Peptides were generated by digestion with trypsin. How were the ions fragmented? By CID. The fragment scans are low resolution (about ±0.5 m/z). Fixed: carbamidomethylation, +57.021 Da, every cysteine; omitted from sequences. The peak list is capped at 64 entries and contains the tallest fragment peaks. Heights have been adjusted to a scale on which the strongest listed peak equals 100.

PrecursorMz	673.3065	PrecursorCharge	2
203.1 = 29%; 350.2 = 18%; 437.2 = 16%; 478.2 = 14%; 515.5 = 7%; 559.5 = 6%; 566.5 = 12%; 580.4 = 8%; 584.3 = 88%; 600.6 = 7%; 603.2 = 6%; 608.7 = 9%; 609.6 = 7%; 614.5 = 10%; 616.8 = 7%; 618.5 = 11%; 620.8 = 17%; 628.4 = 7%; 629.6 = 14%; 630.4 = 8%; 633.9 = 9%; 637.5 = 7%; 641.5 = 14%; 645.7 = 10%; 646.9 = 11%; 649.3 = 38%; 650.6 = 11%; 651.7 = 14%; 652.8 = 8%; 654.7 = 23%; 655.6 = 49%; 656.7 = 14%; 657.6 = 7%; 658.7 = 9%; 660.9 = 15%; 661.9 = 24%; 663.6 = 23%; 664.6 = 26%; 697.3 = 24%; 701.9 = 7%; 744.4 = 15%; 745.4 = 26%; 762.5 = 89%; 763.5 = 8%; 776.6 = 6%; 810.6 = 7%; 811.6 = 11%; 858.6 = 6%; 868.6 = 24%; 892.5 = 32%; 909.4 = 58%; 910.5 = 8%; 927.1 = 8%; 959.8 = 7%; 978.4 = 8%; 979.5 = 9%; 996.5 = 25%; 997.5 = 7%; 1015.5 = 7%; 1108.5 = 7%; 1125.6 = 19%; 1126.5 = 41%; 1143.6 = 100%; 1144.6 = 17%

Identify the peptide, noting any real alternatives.
SQDFGNLFSFPS
Probability: 0.99

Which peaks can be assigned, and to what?
203.1 -> y2+ | 350.2 -> y3+ | 437.2 -> y4+ | 478.2 -> b4+ | 584.3 -> y5+ | 649.3 -> b6+ | 664.6 -> precursor-H2O++ | 697.3 -> y6+ | 744.4 -> b7-H2O+ | 745.4 -> b7-NH3+ | 762.5 -> b7+ | 763.5 -> b7+ M+1 | 868.6 -> y8+ | 909.4 -> b8+ | 910.5 -> b8+ M+1 | 978.4 -> b9-H2O+ | 979.5 -> b9-NH3+ | 996.5 -> b9+ | 1015.5 -> y9+ | 1125.6 -> b10-H2O+ | 1126.5 -> b10-NH3+ | 1143.6 -> b10+ | 1144.6 -> b10+ M+1

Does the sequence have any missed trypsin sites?
No missed sites.

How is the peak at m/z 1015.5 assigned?
m/z 1015.5 = y9+; the last 9 residues (FGNLFSFPS), charge 1+.

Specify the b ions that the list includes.
b4, b6, b7, b8, b9 and b10.